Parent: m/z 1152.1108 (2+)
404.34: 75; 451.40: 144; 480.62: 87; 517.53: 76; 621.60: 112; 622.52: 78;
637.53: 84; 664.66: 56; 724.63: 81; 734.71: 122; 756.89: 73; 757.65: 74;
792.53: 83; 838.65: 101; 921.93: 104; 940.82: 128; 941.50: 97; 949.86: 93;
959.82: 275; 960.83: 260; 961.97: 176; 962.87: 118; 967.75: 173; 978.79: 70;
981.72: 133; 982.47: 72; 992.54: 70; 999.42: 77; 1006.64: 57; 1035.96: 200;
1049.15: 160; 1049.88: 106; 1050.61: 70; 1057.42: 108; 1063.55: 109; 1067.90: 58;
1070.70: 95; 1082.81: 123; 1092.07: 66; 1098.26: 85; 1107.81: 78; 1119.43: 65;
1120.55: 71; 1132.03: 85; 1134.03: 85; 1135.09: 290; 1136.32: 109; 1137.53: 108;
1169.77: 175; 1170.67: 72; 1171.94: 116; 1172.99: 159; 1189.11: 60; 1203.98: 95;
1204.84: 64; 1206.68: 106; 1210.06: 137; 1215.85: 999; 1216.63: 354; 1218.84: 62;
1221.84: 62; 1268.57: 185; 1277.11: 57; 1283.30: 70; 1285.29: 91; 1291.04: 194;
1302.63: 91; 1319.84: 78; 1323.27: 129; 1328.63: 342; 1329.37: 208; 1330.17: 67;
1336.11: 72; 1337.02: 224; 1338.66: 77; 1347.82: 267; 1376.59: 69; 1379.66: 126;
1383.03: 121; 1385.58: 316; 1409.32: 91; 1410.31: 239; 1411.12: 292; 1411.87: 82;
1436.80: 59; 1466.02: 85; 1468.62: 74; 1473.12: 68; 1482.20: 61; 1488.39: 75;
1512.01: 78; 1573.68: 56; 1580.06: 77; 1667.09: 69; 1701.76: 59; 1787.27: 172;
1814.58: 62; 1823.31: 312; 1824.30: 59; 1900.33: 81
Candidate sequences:
1. (+304.21)-VIFQENVSDENSWK(+304.21)	99%
Theoretical neutral mass: 2302.2091 Da
Error: -0.9 ppm
Share of listed intensity explained: 24%
Bonds covered: 13 of 13
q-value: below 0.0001
From protein: Nuclear factor of activated T-cells 5 (NFAT5, O94916)
Observed mass: 2302.207 Da
Marked peaks: 404.34 -> b(1), 451.40 -> y(1), 517.53 -> b(2), 637.53 -> y(2), 664.66 -> b(3), 724.63 -> y(3), 792.53 -> b(4), 838.65 -> y(4), 921.93 -> b(5), 967.75 -> y(5), 1035.96 -> b(6), 1082.81 -> y(6), 1135.09 -> b(7), 1169.77 -> y(7), 1170.67 -> y(7) 13C, 1203.98 -> b(8)-H2O, 1221.84 -> b(8), 1319.84 -> b(9)-NH3, 1337.02 -> b(9), 1383.03 -> y(9), 1466.02 -> b(10), 1512.01 -> y(10), 1580.06 -> b(11), 1667.09 -> b(12), 1787.27 -> y(12), 1900.33 -> y(13)

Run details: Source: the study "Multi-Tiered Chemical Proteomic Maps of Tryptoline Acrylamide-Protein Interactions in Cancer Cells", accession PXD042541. The analysed material came from Homo sapiens. The sample: strain: Ramos; material: cells. Digestion enzyme: trypsin. Frag. method: CID. Fragments were measured at unit resolution, so match them within 0.5 m/z.